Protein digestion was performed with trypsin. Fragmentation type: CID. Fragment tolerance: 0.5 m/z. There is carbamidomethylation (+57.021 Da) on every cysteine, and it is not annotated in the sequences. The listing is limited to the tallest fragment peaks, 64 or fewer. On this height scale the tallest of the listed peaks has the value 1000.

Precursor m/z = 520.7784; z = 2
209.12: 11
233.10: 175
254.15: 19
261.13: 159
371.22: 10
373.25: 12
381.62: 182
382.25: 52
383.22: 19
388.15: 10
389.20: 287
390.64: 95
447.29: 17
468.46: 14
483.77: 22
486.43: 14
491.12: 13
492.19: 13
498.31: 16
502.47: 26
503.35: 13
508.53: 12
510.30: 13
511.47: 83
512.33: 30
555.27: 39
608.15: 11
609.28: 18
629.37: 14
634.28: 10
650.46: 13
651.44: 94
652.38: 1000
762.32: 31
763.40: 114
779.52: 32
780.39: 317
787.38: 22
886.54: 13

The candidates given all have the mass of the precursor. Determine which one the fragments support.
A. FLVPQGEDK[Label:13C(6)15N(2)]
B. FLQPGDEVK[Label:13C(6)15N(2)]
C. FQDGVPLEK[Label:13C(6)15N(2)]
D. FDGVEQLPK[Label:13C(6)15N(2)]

The answer is FLQPGDEVK[Label:13C(6)15N(2)], option B. Looking at matched b and y ions, we get 5 for A, 13 for B, 4 for C and 2 for D.

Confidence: very strong, 99%
Fragment annotation: y6 (652.38); y7 (780.39); b3 (389.20); y7-H2O++ (381.62); a2 (233.10); b2 (261.13); y7-NH3 (763.40); y7++ (390.64); parent-H2O++ (511.47); y5 (555.27); y7-H2O (762.32); b7 (787.38)